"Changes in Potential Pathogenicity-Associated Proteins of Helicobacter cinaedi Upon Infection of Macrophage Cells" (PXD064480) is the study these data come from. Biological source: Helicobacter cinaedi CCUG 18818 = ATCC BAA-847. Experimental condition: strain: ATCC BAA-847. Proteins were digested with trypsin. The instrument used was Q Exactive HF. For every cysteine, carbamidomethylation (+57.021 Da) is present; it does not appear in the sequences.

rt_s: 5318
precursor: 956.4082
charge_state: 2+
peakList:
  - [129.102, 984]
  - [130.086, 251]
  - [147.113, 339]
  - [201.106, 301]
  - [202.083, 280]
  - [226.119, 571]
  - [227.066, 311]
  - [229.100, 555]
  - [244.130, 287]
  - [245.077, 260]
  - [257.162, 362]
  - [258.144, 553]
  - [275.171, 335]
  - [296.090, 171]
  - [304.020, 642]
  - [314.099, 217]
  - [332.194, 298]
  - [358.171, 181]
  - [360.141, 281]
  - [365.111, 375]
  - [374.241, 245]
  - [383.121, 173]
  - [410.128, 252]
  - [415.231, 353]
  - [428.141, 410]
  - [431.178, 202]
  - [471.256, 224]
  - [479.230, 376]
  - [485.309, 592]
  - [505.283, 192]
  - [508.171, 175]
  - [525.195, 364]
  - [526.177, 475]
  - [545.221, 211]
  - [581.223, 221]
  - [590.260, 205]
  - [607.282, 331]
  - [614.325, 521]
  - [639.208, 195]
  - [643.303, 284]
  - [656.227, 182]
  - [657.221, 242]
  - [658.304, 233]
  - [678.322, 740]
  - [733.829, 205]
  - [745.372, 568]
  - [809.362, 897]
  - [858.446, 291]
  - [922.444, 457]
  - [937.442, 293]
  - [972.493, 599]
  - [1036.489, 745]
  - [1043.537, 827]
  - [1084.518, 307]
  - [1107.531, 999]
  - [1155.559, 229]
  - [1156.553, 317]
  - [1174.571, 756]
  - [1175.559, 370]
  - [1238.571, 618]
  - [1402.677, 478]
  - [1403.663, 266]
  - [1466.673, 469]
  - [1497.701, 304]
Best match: EDSNPMMANLMAQM[+15.9949]GQK (0.99)
Mods: oxidation on M14; Formula: C75H126N22O28S4; Monoisotopic mass: 1910.7995 Da; Mass error: +1.2 ppm; Matched intensity: 62%; Protein's organism: Helicobacter cinaedi; Measured neutral mass: 1910.802 Da
Ion assignments: 129.10 = y1-H2O, 130.09 = y1-NH3, 147.11 = y1, 201.11 = internal PM-CO, 202.08 = internal SN, 227.07 = b2-H2O, 229.10 = internal PM, 245.08 = b2, 257.16 = y2-H2O, 258.14 = y2-NH3, 275.17 = y2, 314.10 = b3-H2O, 332.19 = y3, 360.14 = internal PMM, 415.23 = y4-CH4SO, 428.14 = b4-H2O, 431.18 = internal PMMA, 479.23 = y4, 525.20 = b5-H2O, 526.18 = b5-NH3, 545.22 = internal PMMAN, 590.26 = y5-NH3, 607.28 = y5, 614.33 = y6-CH4SO, 656.23 = b6-H2O, 657.22 = b6-NH3, 658.30 = internal PMMANL, 678.32 = y6, 733.83 = y13++, 809.36 = y7, 858.45 = y8-CH4SO, 922.44 = y8, 972.49 = y9-CH4SO, 1036.49 = y9, 1107.53 = y10, 1238.57 = y11, 1466.67 = y13
Probably co-isolated: VADKGGDIAFAEMTMVQK (2+, m/z 955.97): 374.24 = y3, 471.26 = b5, 505.28 = y4, 643.30 = b7, 937.44 = y8, 1084.52 = y9, 1155.56 = y10, 1174.57 = b12, 1497.70 = y14